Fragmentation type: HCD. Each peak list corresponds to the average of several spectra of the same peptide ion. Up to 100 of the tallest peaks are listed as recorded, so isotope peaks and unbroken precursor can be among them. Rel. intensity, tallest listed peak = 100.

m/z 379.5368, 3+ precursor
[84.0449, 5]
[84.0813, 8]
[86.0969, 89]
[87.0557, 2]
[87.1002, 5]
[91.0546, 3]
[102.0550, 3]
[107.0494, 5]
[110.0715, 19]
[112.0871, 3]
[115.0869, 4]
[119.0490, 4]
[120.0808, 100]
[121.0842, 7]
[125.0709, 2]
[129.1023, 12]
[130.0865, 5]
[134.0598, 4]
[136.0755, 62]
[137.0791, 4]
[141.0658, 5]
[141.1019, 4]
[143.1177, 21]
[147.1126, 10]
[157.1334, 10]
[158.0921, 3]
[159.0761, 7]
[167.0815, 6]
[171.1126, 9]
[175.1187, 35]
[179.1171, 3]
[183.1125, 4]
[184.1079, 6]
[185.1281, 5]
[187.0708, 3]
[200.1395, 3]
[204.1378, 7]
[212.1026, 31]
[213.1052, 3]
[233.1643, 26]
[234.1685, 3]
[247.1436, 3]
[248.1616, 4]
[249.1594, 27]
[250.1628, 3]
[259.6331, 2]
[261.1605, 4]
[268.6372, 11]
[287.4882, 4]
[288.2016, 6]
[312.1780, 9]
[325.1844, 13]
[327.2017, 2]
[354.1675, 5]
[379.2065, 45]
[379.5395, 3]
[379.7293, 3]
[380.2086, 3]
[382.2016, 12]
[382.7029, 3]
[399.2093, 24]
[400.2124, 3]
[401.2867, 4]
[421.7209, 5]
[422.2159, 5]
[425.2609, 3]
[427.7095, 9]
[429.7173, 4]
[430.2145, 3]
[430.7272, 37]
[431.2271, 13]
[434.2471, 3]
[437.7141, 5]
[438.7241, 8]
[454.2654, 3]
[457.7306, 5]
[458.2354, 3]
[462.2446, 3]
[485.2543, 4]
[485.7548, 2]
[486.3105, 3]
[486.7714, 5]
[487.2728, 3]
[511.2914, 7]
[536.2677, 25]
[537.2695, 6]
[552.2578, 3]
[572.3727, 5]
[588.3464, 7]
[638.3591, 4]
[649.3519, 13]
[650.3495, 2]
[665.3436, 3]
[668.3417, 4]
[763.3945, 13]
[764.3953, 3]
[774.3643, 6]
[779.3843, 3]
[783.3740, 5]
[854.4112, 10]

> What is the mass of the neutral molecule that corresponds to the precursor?
First m/z − 1.00728, then × 3: 1135.589 Da.

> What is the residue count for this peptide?
It has 9 residues.

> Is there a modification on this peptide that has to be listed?
Yes, the peptide has oxidation on L2.

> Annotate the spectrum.
175.12	y1
312.18	y2
399.21	y3
536.27	y4
268.64	y4++
649.35	y5
763.39	y6
382.20	y6++
430.73	y7++
287.49	y7+++
158.09	y1-NH3
259.63	y4-H2O++
421.72	y7-H2O++
422.22	y7-NH3++
249.16	a2
379.54	prec+++
184.11	int PN-CO
212.10	int PN
325.18	int PNL
454.27	int L(+15.99)PNL
462.24	int PNLH
86.10	imm(L/I)
87.06	imm(N)
110.07	imm(H)
112.09	imm(R-NH3)
120.08	imm(F)
87.10	imm(L/I) isotope
121.08	imm(F) isotope
213.11	int PN isotope
250.16	a2 isotope
382.70	y6++ isotope
400.21	y3 isotope
431.23	y7++ isotope
537.27	y4 isotope
650.35	y5 isotope
764.40	y6 isotope

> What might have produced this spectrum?
FL(+15.99)PNLHSHR [99%]